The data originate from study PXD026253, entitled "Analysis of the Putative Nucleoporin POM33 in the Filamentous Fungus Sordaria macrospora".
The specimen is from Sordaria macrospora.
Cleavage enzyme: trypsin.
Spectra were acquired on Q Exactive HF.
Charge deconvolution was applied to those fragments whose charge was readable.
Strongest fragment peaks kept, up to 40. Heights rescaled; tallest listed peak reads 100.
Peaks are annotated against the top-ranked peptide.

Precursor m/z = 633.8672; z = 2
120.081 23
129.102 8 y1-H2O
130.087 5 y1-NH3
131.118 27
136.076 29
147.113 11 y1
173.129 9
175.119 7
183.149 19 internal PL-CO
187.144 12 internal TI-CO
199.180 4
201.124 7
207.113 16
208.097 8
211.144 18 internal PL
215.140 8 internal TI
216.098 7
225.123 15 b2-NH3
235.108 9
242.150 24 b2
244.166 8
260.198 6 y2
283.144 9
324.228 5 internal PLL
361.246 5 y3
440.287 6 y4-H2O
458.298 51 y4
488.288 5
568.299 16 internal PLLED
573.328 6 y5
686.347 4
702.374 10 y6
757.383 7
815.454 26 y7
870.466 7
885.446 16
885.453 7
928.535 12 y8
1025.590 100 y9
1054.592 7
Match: LQPLLEDPTIK
Probability: 99%
Modifications: none
Error: -2.6 ppm
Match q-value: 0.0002
Source protein: NADP-dependent oxidoreductase domain-containing protein (SMACR_04649, A0A8S8ZGR5)
Residues: 344-354
Measured neutral mass: 1265.720 Da
Residues the ladder does not order: L1-Q2